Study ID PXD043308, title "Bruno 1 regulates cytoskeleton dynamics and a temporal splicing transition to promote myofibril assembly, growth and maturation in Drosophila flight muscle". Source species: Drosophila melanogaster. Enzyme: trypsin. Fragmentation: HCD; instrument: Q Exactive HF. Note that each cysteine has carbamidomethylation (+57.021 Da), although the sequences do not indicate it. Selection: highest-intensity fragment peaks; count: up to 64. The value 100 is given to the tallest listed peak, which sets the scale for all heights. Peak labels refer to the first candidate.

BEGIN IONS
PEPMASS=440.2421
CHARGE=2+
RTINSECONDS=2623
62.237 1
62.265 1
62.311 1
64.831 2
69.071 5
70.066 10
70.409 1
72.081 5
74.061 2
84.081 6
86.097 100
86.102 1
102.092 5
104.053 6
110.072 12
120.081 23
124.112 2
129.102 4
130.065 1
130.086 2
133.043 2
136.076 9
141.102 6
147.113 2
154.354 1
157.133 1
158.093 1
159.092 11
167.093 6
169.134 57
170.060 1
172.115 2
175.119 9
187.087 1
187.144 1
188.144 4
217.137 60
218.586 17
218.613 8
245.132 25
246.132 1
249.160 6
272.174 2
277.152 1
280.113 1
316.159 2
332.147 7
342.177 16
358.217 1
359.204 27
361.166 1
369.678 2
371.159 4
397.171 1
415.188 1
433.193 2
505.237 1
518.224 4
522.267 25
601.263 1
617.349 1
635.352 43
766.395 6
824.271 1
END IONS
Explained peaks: 175.119 [y(1) +R]; 359.204 [y(3) +PS]; 522.267 [y(4) +Y]; 635.352 [y(5) +L]; 766.395 [y(6) +M]; 245.132 [b(2) +IM]; 358.217 [b(3) +L]; 158.093 [y(1)-17]; 342.177 [y(3)-17]; 505.237 [y(4)-17]; 217.137 [a(2)]; 70.066 [P immonium]; 86.097 [L/I immonium]; 104.053 [M immonium]; 136.076 [Y immonium]
Putative IDs:
1. IMLYPSR, very strong, 99%
Molecular formula: C40H66N10O10S; Monoisotopic mass: 878.4684 Da; Precursor error: +1.4 ppm; Share of listed intensity explained: 59%; Cleavages seen: 5 of 6; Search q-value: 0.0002; Neutral mass: 878.470 Da